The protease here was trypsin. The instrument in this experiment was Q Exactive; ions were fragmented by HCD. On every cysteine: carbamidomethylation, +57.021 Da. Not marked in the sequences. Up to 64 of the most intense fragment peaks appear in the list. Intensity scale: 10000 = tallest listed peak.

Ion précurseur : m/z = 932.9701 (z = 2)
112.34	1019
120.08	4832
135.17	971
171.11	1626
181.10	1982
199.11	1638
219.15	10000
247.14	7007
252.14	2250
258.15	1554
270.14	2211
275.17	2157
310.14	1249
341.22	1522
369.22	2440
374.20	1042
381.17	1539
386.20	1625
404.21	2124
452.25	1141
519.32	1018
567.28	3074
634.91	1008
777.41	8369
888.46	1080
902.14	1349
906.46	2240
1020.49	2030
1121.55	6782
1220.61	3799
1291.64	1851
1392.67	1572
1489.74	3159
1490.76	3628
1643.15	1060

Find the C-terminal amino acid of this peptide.
Lysine, written K.

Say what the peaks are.
275.17 y2 +QK, 404.21 y3 +E, 567.28 y4 +Y, 777.41 y6 +PL, 906.46 y7 +E, 1020.49 y8 +N, 1121.55 y9 +T, 1220.61 y10 +V, 1291.64 y11 +A, 1489.74 y13 +PT, 247.14 b2 +FV, 258.15 y2-NH3, 386.20 y3-H2O, 888.46 y7-H2O, 219.15 a2, 171.11 internal AV, 181.10 internal PT-H2O, 199.11 internal PT, 252.14 internal PTA-H2O, 270.14 internal PTA, 369.22 internal PTAV, 120.08 imm(F), 1490.76 y13 isotope

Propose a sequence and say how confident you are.
FVEPTAVTNEPLYEQK, 99%